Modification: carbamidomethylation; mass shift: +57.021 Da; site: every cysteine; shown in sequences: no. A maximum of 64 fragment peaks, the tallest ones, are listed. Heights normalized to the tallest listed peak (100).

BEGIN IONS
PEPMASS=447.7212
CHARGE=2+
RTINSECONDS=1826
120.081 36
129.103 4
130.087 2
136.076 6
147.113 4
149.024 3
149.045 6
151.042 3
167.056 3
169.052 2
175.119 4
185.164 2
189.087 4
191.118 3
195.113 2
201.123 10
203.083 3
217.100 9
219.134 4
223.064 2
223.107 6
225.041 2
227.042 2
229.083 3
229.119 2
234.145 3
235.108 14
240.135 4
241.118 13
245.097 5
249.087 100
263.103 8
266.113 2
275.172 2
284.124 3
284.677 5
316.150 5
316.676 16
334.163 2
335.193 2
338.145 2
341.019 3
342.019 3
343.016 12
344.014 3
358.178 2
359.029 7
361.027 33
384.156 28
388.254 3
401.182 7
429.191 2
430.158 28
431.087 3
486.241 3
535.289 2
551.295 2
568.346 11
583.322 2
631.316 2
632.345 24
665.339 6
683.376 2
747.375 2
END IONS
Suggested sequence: FDPM[+15.9949]IQK
Confidence in the match: 99%
Other possibilities: -
Chemical formula: C40H63N9O12S; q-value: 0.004; Protein: Glutathione reductase (AO090005001092, Q2UQV0); Measured neutral mass: 893.428 Da
Peaks accounted for:
ion	m/z
immonium F	120.081
y5	632.345
y5²⁺	316.676
a2	235.108
y5-CH4SO	568.346
b2	263.103
y5-CH4SO²⁺	284.677
y1-H2O	129.103
y1	147.113
PM[+15.9949]IQ internal	486.241
y3	388.254
y4	535.289
y1-NH3	130.087
PM[+15.9949]I internal	358.178
y6	747.375
y2	275.172
y6-CH4SO	683.376

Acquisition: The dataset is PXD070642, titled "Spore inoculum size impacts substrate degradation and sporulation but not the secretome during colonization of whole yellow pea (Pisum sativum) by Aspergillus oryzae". Organisms in this study: Lathyrus oleraceus and Aspergillus oryzae RIB40. Proteolysis: trypsin. Data acquired on Orbitrap Exploris 480.